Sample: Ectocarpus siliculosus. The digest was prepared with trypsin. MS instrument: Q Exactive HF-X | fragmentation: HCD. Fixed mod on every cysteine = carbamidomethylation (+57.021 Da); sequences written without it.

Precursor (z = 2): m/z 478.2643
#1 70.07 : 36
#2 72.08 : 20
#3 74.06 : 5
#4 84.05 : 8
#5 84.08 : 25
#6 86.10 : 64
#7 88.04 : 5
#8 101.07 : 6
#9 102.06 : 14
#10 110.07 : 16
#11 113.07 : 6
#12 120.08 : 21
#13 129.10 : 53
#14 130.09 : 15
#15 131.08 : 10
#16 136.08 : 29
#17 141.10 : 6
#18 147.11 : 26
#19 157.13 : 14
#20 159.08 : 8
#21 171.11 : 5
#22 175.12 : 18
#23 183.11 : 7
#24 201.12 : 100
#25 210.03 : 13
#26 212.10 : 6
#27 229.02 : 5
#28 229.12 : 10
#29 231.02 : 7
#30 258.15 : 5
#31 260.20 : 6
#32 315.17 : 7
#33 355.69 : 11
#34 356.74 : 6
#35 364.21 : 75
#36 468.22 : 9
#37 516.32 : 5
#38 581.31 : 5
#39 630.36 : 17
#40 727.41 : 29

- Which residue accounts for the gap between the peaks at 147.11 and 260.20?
  Gap of 113.09 observed, consistent with residue mass 113.08 for leucine or isoleucine (L/I).

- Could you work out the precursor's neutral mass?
  A neutral mass of 954.514 Da follows from (m/z − 1.00728) × 2.

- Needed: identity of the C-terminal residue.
  Lysine, K.

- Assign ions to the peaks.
  immonium P = 70.07; immonium Q-NH3 = 84.05; immonium K-NH3 = 84.08; immonium L/I = 86.10; a(1) = 88.04; immonium Q = 101.07; y(1)-H2O = 129.10; y(1)-NH3 = 130.09; y(1) = 147.11; a(2) = 201.12; internal PN = 212.10; b(2) = 229.12; y(2) = 260.20; y(6)-NH3²⁺ = 355.69; y(6)²⁺ = 364.21; internal PNQQ = 468.22; y(4) = 516.32; internal PNQQL = 581.31; y(5) = 630.36; y(6) = 727.41

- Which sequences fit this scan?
  DLPNQQLK
P(correct): 99%

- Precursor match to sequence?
  The calculated m/z comes out at 478.2640, for an error of +0.6 ppm.

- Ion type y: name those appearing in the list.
  y1, y2, y4, y5 and y6.